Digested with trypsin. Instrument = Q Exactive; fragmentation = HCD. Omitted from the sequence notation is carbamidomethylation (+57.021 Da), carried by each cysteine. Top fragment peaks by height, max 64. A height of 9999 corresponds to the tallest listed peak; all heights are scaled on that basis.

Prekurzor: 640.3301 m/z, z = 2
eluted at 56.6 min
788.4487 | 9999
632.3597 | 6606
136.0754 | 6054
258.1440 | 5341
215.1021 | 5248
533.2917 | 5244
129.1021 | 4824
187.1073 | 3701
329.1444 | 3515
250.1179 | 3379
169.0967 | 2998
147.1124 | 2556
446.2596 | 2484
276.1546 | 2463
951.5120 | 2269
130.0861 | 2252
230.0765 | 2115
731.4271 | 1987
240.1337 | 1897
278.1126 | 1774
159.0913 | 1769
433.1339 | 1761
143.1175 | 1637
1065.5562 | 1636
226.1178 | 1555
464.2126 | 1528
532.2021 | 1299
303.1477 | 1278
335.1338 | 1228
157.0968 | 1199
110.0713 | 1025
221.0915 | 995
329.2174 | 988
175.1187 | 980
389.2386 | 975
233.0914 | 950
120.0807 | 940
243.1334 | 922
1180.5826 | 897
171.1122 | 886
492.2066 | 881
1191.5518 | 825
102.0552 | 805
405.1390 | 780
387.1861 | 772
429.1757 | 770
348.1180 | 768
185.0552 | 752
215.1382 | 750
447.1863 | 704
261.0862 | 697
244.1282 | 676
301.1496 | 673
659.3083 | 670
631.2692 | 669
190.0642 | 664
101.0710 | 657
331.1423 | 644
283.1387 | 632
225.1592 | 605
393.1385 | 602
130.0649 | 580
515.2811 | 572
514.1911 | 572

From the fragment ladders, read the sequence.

With m/z 640.3301 and charge 2+, the precursor has a neutral mass of 1278.646 Da.

We read the y series from the C-terminus, starting from water plus a proton (19.018):
y1 147.1124: +128.0946 = K
y2 276.1546: +129.0422 = E
y3 389.2386: +113.0840 = L/I
y4 446.2596: +57.0210 = G
y5 533.2917: +87.0321 = S
y6 632.3597: +99.0680 = V
y7 731.4271: +99.0674 = V
y8 788.4487: +57.0216 = G
y9 951.5120: +163.0633 = Y
y10 1065.5562: +114.0442 = N
y11 1180.5826: +115.0264 = D
The whole peptide (MH+) lies 99.07 above the last y ion, matching V

Beginning at a proton (1.007), read the b ions from the N-terminus:
b2 215.1021: +214.0948 = perhaps D + V (order unknown)
b3 329.1444: +114.0423 = N
b4 492.2066: +163.0622 = Y

Peptide matched to the spectrum: VDNYGVVSGLEK, computed mass 1278.646 Da. Caveat: nothing in these steps tells L from I.

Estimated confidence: 99%
Assignments: 102.0552 imm. E | 129.1021 y1-H2O+ | 130.0861 y1-NH3+ | 136.0754 imm. Y | 143.1175 int GL-CO | 147.1124 y1+ | 157.0968 int GV | 171.1122 int GL | 187.1073 a2+ | 215.1021 b2+ | 215.1382 int LE-CO | 221.0915 int YG | 226.1178 int VSG-H2O | 230.0765 int DN | 243.1334 int LE | 244.1282 int VSG | 250.1179 int NY-CO | 258.1440 y2-H2O+ | 276.1546 y2+ | 278.1126 int NY | 301.1496 a3+ | 329.1444 b3+ | 335.1338 int NYG | 387.1861 int SGLE | 389.2386 y3+ | 393.1385 int DNY | 446.2596 y4+ | 464.2126 a4+ | 492.2066 b4+ | 515.2811 y5-H2O+ | 532.2021 b5-NH3+ | 533.2917 y5+ | 631.2692 b6-NH3+ | 632.3597 y6+ | 731.4271 y7+ | 788.4487 y8+ | 951.5120 y9+ | 1065.5562 y10+ | 1180.5826 y11+